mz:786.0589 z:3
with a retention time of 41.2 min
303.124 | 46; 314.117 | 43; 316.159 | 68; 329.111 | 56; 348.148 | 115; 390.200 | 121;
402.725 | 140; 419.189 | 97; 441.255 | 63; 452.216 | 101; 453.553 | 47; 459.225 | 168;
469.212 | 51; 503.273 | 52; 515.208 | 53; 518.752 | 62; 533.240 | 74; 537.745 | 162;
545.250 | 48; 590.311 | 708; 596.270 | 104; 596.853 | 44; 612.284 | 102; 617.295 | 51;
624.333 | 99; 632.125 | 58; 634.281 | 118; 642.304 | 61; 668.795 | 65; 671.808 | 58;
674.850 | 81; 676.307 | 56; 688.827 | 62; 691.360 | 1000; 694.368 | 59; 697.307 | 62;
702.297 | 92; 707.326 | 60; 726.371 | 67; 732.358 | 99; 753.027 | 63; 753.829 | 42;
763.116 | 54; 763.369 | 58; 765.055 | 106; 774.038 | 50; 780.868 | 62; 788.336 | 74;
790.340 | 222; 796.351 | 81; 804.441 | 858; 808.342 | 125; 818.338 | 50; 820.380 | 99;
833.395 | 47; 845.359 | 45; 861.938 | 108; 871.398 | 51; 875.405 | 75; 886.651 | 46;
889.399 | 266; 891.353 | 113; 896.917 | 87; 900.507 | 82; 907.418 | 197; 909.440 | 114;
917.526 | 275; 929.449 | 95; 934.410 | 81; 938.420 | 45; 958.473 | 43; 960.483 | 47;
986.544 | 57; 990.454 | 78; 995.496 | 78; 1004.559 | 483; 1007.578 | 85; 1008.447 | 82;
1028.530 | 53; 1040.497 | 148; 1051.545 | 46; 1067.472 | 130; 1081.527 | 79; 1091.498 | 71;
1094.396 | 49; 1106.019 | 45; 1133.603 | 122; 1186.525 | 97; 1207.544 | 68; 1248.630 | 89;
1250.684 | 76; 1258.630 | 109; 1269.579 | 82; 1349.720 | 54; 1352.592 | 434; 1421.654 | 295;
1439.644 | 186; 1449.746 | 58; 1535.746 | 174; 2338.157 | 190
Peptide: FEAANTSSVTTNESLLTSLDQK
Certainty: high
PTMs: none
Chemical formula: C99H162N26O40
Error: +4.5 ppm
Explained intensity: 52%
Protein match: GldM (gldM, Q5EGM3)
Protein positions: 43-64
Stretches of unproven order: F1-A4, D20-K22
Labelled peaks: y3 = 390.200, y7^2 = 402.725, b4 = 419.189, y4 = 503.273, b5 = 533.240, y5 = 590.311, y11^2 = 624.333, b6 = 634.281, y12^2 = 674.850, y6 = 691.360, b8-18 = 790.340, y7 = 804.441, b8 = 808.342, y16^2 = 861.938, b9-18 = 889.399, y8-17 = 900.507, b9 = 907.418, y8 = 917.526, y18-18^2 = 960.483, y9-18 = 986.544, b10-18 = 990.454, y9 = 1004.559, b10 = 1008.447, b11-18 = 1091.498, y10 = 1133.603, b13 = 1352.592, b14 = 1439.644, y13 = 1449.746

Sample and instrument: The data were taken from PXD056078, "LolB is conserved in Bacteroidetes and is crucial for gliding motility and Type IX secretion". The biological material was derived from Flavobacterium johnsoniae. Enzymatic digestion was performed using trypsin. Tandem mass spectra were obtained on timsTOF Pro.